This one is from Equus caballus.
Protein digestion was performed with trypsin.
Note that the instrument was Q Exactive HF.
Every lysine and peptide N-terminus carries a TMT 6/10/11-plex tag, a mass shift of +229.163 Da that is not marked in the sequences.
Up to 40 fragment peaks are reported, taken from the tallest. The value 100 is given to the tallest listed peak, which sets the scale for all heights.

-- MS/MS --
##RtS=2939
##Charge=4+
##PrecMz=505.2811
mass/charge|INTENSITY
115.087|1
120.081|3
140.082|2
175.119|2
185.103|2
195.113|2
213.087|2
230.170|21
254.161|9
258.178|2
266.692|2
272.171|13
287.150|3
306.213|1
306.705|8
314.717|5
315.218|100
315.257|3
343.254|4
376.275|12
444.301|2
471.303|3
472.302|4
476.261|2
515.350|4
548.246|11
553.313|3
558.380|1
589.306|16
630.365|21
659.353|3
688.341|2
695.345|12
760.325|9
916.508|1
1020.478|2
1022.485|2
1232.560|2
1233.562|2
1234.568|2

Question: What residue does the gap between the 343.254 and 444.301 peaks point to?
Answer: The interval measures 101.047 and matches threonine (T), residue mass 101.048.

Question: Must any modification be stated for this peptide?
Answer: The answer is no.

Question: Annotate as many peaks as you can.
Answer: y1 376.275; y2 2+ 266.692; y3 2+ 315.218; b1 343.254; b2 444.301; b4 630.365; b8 2+ 589.306; b10 2+ 695.345; y2-NH3 515.350; y2-NH3 2+ 258.178; y3-NH3 2+ 306.705; b6-NH3 916.508; a1 315.257; int DP 213.087; int PR 254.161; int DFRE 548.246; F immonium 120.081; whole tag 230.170

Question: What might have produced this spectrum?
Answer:
- LTADFREDPDPRK - almost certain, 99%

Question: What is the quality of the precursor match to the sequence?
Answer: theoretical_mz=505.2822; error=-2.2 ppm.

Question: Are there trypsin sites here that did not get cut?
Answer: The peptide has 2, after R6 and R12.

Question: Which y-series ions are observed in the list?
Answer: y1, y2 and y3.